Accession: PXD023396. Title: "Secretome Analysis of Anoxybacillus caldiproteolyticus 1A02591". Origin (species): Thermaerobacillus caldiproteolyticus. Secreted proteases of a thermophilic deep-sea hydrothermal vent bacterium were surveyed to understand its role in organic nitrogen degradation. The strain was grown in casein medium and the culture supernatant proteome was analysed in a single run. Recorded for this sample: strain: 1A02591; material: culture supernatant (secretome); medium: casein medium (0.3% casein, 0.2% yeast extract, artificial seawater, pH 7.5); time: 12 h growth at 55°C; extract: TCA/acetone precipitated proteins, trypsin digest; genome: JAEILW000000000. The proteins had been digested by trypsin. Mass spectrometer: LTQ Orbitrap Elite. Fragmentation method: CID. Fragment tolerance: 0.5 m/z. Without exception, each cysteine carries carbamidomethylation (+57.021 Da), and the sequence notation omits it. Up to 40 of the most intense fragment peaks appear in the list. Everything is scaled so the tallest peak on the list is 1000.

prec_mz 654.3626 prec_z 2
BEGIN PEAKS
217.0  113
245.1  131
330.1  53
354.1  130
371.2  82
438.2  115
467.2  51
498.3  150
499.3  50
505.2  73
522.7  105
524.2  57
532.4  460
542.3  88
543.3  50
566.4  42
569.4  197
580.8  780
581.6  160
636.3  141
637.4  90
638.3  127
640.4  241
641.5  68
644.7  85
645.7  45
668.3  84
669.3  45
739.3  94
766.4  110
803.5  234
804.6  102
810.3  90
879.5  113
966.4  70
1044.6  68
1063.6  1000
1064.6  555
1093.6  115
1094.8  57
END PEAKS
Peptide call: TLDVLQSLYQK, fairly high, 90%
Modifications: none
Calculated mass: 1306.7133 Da
Precursor error: -2.0 ppm
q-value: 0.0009
Protein's organism: Thermaerobacillus caldiproteolyticus
Observed mass: 1306.711 Da
Peak annotations: y3 = 438.2 | y5 = 638.3 | y6 = 766.4 | y7 = 879.5 | y9 = 1093.6 | b3 = 330.1 | b5 = 542.3 | b5-18 = 524.2 | b7-18 = 739.3 | y9 M+1 = 1094.8